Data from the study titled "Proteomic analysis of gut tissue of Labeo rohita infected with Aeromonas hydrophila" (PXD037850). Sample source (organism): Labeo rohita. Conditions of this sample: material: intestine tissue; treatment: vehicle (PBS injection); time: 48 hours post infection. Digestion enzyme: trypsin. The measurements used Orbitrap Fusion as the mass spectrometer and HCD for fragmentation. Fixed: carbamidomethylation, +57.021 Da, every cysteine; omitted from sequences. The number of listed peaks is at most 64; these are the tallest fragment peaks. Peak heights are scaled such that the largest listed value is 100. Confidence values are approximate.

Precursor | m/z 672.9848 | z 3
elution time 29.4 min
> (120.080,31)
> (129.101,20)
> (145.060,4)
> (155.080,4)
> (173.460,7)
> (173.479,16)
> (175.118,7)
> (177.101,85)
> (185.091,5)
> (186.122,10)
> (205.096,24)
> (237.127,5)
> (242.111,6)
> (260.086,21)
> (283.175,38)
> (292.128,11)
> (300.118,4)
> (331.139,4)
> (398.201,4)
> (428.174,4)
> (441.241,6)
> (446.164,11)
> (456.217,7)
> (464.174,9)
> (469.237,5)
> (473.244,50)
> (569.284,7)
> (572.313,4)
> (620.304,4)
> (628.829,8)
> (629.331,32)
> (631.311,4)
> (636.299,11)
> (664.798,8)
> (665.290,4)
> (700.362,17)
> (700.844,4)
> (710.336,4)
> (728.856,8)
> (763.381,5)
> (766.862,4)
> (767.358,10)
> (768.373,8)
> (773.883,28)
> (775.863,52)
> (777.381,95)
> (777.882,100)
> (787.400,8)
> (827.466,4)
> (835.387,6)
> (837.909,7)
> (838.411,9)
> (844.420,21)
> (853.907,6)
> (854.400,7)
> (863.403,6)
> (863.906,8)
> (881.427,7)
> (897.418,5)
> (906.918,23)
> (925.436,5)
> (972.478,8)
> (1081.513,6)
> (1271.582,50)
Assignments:
mz,ion
120.080,imm F
145.060,int SG
155.080,int PG
175.118,y1
177.101,a2
186.122,int GK
205.096,b2
237.127,y4^2
260.086,int SGD
283.175,int PGK
292.128,b3
300.118,int P[Oxidation]GE
331.139,b4-H2O
398.201,int DPGK
428.174,int P[Oxidation]GEQ
446.164,b5-H2O
456.217,y4-NH3
464.174,b5
473.244,y4
572.313,y5
629.331,y6
636.299,y13^2
700.362,y7
728.856,y15^2
768.373,y16-H2O^2
777.381,y16^2
777.882,y16^2 M+1
787.400,y8
844.420,y9
854.400,y18-H2O^2
863.403,y18^2
863.906,y18^2 M+1
906.918,y19^2
972.478,y10
1271.582,y13
Proposed peptide: GFSGDPGKP[Oxidation]GEQGSAGVP[Oxidation]GQR
Probability: 0.70
Lower-ranked matches: none